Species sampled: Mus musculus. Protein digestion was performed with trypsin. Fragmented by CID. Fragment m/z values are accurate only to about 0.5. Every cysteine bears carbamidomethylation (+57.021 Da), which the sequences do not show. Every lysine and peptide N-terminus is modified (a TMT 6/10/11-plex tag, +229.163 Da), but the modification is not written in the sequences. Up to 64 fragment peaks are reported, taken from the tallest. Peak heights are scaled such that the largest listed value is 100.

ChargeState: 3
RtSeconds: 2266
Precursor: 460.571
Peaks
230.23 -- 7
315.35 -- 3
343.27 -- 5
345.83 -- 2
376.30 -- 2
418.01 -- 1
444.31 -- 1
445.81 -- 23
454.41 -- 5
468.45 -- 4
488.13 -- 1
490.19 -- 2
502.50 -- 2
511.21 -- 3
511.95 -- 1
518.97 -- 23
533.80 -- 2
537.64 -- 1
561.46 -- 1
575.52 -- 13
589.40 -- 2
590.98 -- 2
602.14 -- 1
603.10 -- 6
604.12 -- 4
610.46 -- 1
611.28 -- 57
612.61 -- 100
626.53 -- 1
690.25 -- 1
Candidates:
1) MEAEREVMR [90%]
Molecular formula: C53[13C]4H99N16[15N]O18S2; Measured neutral mass: 1378.691 Da; Stretches of unproven order: M1-E2, A3-M8
Peak annotations: [(445.81, "y7^2+"), (490.19, "b2"), (603.10, "b8^2+")]